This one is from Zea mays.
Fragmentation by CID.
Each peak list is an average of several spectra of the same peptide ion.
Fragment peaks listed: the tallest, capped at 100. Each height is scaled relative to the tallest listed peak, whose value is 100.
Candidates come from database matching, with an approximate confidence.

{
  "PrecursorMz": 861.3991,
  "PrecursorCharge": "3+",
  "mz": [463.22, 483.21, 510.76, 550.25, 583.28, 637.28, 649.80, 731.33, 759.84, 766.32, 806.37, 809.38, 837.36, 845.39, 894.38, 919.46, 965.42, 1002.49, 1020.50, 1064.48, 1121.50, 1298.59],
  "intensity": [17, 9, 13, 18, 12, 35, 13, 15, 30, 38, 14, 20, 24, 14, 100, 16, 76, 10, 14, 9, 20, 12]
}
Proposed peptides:
- HIPPMTELTYDYGVAGAESSGSGSR [near certain]
Modifications: none
Elemental formula: C110H168N30O40S
Monoisotopic mass: 2581.1755 Da
Explained peaks: 894.38: y10, 965.42: y11, 766.32: y8, 637.28: y7, 759.84: b13++, 837.36: y9, 1121.50: y13, 809.38: b14++, 550.25: y6, 463.22: y5, 919.46: b8, 731.33: b12++, 806.37: b7, 1020.50: b9, 649.80: b11++, 510.76: b9++, 1298.59: b11, 583.28: b10-H2O++, 1002.49: b9-H2O, 1064.48: y12, 483.21: y11++